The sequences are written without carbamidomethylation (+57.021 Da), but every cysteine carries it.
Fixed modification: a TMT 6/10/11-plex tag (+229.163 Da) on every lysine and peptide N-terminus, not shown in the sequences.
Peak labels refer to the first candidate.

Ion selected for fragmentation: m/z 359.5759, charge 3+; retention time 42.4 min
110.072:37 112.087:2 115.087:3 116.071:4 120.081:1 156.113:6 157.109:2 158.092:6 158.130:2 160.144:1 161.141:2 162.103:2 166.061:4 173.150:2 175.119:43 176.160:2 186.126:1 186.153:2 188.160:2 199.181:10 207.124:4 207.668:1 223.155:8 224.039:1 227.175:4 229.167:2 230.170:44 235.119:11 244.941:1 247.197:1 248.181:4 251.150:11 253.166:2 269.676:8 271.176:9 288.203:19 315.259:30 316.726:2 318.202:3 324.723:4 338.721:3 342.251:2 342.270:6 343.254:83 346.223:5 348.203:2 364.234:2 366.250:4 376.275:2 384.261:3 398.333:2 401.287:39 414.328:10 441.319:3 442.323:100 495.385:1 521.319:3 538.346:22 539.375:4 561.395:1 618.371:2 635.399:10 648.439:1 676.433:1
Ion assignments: 110.072 = imm. H, 112.087 = imm. R-NH3, 157.109 = y1-H2O, 158.092 = y1-NH3, 175.119 = y1, 199.181 = internal LL-CO, 207.124 = internal PH-CO, 223.155 = internal HL-CO, 227.175 = internal LL, 230.170 = cleaved tag, 235.119 = internal PH, 251.150 = internal HL, 269.676 = y4²⁺, 271.176 = y2-NH3, 288.203 = y2, 315.259 = a1, 318.202 = y5²⁺, 338.721 = b4²⁺, 343.254 = b1, 348.203 = internal PHL, 364.234 = internal HLL, 384.261 = y3-NH3, 401.287 = y3, 414.328 = a2, 442.323 = b2, 521.319 = y4-NH3, 538.346 = y4, 539.375 = b3, 618.371 = y5-NH3, 635.399 = y5, 648.439 = a4, 676.433 = b4
Proposed sequence: IVPHLLR
Probability: 0.99
Molecular formula: C48[13C]4H90N13[15N]O10; Calculated monoisotopic mass: 1075.7069 Da; Precursor mass error: -0.9 ppm; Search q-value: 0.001; Organism: Mus musculus; Precursor neutral mass: 1075.706 Da; Stretches of unproven order: none

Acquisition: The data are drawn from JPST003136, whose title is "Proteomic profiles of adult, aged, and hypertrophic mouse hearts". Source organism: Mus musculus. Experimental condition: strain: C57BL/6J; material: heart left ventricle. Digestion enzyme: trypsin. Acquisition details: instrument Q Exactive, fragmentation HCD.